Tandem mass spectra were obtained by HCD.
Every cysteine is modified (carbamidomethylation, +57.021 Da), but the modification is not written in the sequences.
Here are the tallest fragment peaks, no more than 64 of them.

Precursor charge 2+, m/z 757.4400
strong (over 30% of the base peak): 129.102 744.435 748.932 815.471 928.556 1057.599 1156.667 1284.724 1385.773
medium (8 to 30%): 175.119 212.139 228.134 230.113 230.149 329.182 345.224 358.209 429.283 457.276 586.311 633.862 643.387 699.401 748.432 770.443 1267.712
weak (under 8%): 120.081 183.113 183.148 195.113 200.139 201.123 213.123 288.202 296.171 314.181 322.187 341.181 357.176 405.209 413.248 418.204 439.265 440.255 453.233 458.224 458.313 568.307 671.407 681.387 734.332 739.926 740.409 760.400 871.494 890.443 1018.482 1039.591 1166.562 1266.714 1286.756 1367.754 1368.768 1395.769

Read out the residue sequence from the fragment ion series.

The 2+ precursor ion, m/z 757.4400, has neutral mass 1512.865 Da.

y ions read from the C-terminal end; the starting point is water plus a proton (19.018):
y1 175.119: +156.101 = R
y2 288.202: +113.083 = L/I
y3 345.224: +57.022 = G
y? 643.387: +298.163 = a gap (residues unknown)
y? 744.435: +101.048 = T
y? 815.471: +71.036 = A
y? 928.556: +113.085 = L/I
y? 1057.599: +129.043 = E
y? 1156.667: +99.068 = V
y? 1284.724: +128.057 = Q
y? 1385.773: +101.049 = T
From the end of the y ladder to the whole peptide (MH+): 128.10 = K

b ladder as read from the N-terminus, with a proton (1.007) as the base:
b2 230.149: +229.142 = possibly K + T
b3 358.209: +128.060 = Q
b4 457.276: +99.067 = V
b6 699.401: +242.125 = possibly E + L/I, or K + N
b7 770.443: +71.042 = A
b8 871.494: +101.051 = T

Result: KTQVELAT[298.163 Da]GLR, incomplete where a mass is shown. L = Leu or Ile.

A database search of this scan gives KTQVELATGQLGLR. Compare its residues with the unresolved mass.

Gap 298.163 -> GQL (298.164)
Total: 1512.862 Da calculated, 1512.865 Da from the precursor.

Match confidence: 99%
What each peak is:
175.119 → y1
288.202 → y2
345.224 → y3
643.387 → y6
744.435 → y7
815.471 → y8
928.556 → y9
1057.599 → y10
1156.667 → y11
1284.724 → y12
1385.773 → y13
230.149 → b2
358.209 → b3
457.276 → b4
699.401 → b6
770.443 → b7
871.494 → b8
1039.591 → y10-H2O
1266.714 → y12-H2O
633.862 → y12-H2O 2+
1367.754 → y13-H2O
212.139 → b2-H2O
213.123 → b2-NH3
341.181 → b3-NH3
439.265 → b4-H2O
568.307 → b5-H2O
681.387 → b6-H2O
429.283 → a4
671.407 → a6
748.432 → p-H2O 2+
200.139 → int. QV-CO
228.134 → int. QV
230.113 → int. TQ
329.182 → int. TQV
357.176 → int. QVE
458.224 → int. TQVE
748.932 → p-H2O 2+ isotope
1368.768 → y13-H2O isotope